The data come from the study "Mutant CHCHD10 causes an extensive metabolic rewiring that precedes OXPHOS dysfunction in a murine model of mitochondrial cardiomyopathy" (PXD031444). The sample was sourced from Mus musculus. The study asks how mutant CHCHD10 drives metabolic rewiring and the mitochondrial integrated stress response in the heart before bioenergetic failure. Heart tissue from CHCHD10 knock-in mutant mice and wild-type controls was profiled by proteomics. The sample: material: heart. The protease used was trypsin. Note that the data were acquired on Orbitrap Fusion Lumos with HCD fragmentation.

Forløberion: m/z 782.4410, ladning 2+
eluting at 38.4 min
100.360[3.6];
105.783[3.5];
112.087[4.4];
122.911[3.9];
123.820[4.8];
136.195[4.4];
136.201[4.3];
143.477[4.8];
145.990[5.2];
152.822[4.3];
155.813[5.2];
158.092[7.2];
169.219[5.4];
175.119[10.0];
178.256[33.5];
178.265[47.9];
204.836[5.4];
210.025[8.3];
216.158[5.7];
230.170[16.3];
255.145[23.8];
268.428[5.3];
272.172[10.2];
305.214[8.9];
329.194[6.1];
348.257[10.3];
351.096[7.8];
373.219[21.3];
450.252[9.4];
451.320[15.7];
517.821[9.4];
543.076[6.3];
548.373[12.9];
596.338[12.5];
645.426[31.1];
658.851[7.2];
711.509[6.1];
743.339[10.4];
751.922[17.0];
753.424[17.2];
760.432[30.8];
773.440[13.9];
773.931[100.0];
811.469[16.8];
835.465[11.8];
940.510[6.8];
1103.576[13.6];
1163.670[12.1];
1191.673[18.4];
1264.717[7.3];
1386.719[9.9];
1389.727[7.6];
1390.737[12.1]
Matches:
  (tmtpro)-RYEVPLETPR [highly likely, 90%]
Modified residues: a TMTpro tag on the N-terminus; Formula: C64[13C]7H115N17[15N]2O20; Explained intensity: 44%; Bond coverage: 6 of 9; Species: Mus musculus; Residues whose order the peaks leave open: V4-E7
Ion assignments: {"imm(R-NH3)": 112.087, "y1-NH3": 158.092, "y1": 175.119, "y2-NH3": 255.145, "y2": 272.172, "cleaved tag": 305.214, "y3": 373.219, "b7++": 596.338, "b3": 753.424, "parent-H2O++": 773.440, "parent-NH3++": 773.931, "y7": 811.469, "b4-NH3": 835.465, "y8": 940.510, "y9": 1103.576, "a7": 1163.670, "b7": 1191.673}